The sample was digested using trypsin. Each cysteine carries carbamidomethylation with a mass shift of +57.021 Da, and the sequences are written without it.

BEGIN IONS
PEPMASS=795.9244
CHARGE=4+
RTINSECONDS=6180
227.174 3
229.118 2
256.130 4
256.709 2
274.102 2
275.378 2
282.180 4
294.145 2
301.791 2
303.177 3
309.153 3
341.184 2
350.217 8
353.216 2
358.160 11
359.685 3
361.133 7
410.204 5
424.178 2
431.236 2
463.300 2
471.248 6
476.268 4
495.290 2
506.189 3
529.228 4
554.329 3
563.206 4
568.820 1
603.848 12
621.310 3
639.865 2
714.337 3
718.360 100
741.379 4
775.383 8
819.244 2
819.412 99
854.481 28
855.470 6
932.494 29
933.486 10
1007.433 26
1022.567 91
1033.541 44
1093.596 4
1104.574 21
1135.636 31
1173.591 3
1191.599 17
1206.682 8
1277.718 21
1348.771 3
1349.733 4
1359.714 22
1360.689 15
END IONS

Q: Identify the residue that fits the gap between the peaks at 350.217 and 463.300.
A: The gap amounts to 113.083; the matching residue is leucine or isoleucine (L/I) at residue mass 113.084.

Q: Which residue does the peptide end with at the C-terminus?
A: R, arginine.

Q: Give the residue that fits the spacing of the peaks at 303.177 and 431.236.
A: The observed gap, 128.059, agrees with the residue mass of glutamine (Q), 128.059.

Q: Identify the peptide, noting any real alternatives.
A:
* LVHIYDLPALAAALSSADPASATITPW(kyn)QQR (prob. 90%)

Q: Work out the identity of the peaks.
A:
303.177,y2
431.236,y3
621.310,y4
718.360,y5
359.685,y5++
819.412,y6
410.204,y6++
932.494,y7
1033.541,y8
1104.574,y9
1191.599,y10
1359.714,y12
350.217,b3
463.300,b4
741.379,b6
854.481,b7
476.268,b8++
1022.567,b9
1135.636,b10
1206.682,b11
603.848,b11++
1277.718,b12
1348.771,b13
1173.591,y10-H2O
229.118,internal DL
256.130,internal PAS
274.102,internal SAD
282.180,internal LPA
353.216,internal PALA
361.133,internal SSAD
495.290,internal PALAAA

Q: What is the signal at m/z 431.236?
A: mz=431.236; ion=y3; description=the last 3 residues (QQR), charge 1+

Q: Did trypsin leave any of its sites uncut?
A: No missed cleavages.

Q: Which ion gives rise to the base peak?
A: m/z 718.360 represents y5, namely the last 5 residues (PWQQR), charge 1+.

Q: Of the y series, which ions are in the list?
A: y2, y3, y4, y5, y6, y7, y8, y9, y10 and y12.